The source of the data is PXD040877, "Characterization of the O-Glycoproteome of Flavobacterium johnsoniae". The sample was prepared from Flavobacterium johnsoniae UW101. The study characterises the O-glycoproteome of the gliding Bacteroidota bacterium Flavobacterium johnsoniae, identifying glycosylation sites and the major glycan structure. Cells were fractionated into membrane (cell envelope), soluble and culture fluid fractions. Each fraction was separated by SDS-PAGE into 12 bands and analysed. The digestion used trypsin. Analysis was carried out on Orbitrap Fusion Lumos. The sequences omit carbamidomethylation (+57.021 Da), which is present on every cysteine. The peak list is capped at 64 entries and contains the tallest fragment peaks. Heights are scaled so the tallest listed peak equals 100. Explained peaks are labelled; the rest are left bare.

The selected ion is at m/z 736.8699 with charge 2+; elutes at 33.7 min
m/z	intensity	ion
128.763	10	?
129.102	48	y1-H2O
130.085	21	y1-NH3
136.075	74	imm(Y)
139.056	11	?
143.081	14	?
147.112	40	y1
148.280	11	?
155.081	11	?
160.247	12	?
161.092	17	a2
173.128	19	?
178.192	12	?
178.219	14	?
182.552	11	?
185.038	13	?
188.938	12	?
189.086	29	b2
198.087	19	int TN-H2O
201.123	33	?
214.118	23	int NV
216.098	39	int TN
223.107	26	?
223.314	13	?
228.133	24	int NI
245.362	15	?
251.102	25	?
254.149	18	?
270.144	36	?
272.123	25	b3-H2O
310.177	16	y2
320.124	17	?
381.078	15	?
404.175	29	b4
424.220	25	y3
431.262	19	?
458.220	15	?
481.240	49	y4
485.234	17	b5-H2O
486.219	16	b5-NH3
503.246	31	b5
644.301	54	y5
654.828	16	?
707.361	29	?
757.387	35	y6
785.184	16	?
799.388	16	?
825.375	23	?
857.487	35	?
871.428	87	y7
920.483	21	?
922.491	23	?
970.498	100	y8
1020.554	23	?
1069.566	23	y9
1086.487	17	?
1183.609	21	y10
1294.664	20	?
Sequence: STTNVVNIYGNYK
Assignment confidence: very strong
Mods: none | Theoretical neutral mass: 1471.7307 Da | Intensity explained: 58% | Cleavages seen: 11 of 12 | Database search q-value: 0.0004